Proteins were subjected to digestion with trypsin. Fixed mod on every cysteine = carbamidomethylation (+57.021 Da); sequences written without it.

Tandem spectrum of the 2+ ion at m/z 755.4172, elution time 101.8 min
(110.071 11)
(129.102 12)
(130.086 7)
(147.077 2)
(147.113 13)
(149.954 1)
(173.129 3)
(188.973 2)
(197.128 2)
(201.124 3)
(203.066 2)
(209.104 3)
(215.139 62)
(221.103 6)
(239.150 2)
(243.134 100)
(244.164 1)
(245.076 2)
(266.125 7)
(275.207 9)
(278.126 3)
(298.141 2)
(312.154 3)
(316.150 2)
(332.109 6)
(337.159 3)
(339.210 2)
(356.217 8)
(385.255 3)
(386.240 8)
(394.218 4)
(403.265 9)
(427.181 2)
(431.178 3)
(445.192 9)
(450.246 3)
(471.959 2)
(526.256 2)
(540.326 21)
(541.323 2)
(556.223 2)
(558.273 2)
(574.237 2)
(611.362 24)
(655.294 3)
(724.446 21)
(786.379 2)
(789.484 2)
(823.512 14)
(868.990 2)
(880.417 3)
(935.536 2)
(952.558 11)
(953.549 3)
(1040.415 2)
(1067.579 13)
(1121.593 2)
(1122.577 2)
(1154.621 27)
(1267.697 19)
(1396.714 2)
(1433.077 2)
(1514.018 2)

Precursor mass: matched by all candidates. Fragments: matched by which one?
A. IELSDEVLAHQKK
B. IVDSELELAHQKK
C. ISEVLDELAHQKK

A. Matched b and y fragment ions: 15 for A, 7 for B and 8 for C.

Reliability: 0.99
Fragment matches:
immonium H	110.071
y1-H2O	129.102
y1-NH3	130.086
y1	147.113
internal LS-CO	173.129
internal LS	201.124
internal SD	203.066
internal AH	209.104
a2	215.139
b2	243.134
internal DE	245.076
internal HQ	266.125
y2	275.207
internal LSD-H2O	298.141
internal LSD	316.150
internal SDE	332.109
internal AHQ	337.159
b3	356.217
y3-H2O	385.255
y3-NH3	386.240
internal HQK	394.218
y3	403.265
internal SDEV	431.178
internal ELSD	445.192
internal LAHQ	450.246
y4	540.326
b5	558.273
y5	611.362
y6	724.446
b7	786.379
y7	823.512
y8-NH3	935.536
y8	952.558
y9	1067.579
y10	1154.621
y11	1267.697